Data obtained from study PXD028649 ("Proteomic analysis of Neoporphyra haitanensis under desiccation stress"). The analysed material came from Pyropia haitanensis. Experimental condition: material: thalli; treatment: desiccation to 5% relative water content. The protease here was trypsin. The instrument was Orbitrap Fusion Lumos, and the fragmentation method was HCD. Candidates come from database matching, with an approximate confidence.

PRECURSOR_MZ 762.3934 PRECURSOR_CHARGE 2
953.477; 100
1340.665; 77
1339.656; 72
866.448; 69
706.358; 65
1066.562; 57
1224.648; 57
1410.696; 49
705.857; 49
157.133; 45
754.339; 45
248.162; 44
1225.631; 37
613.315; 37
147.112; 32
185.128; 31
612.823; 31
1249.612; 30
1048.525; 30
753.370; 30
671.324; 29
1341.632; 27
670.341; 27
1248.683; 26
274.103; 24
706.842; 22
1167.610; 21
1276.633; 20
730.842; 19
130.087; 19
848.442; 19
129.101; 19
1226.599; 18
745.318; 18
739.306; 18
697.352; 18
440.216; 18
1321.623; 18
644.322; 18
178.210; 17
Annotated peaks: no assignments
Potential peptides: not identified
Precursor neutral mass: 1522.772 Da